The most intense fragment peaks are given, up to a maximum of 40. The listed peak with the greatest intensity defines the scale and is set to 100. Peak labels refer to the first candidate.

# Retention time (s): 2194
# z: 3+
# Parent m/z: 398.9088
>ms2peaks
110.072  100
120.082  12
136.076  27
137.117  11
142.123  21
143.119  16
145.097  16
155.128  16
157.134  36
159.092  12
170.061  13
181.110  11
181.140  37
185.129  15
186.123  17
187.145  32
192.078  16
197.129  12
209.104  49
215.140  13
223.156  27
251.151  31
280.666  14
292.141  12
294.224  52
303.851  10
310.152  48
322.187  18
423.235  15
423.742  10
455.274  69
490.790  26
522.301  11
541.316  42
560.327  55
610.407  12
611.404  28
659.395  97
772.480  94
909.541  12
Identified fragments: 181.140 y1+ +R(+6); 294.224 y2+ +L; 560.327 y4+ +HE; 280.666 y4++; 659.395 y5+ +V; 772.480 y6+ +L; 909.541 y7+ +H; 455.274 y7++; 303.851 y7+++; 490.790 y8++ +A; 541.316 y9++ +T; 215.140 b2+ +IT; 423.235 b4+ +AH; 197.129 b2-H2O+; 187.145 a2+; 181.110 AH-CO internal; 209.104 AH internal; 223.156 HL-CO internal; 251.151 HL internal; 292.141 TAH-H2O internal; 310.152 TAH internal; 322.187 AHL internal; 110.072 immonium H
Interpretation: ITAHLVHELR(+6)
How sure: 99%
Modifications: a heavy SILAC label on R10
Elemental formula: C47[13C]6H89N17O14
Error: +5.8 ppm
Matched intensity: 75%
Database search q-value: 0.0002
Source protein: 3-ketoacyl-CoA thiolase, mitochondrial (ACAA2, P42765)
Protein positions: 361-370
Observed mass: 1193.705 Da

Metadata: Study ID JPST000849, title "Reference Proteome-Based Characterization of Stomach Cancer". The material is from Homo sapiens. Sample conditions: strain: SNU-16; material: cells; health: stomach cancer; fraction: fraction 6. The digest was prepared with trypsin. The measurements used Q Exactive as the mass spectrometer and HCD for fragmentation.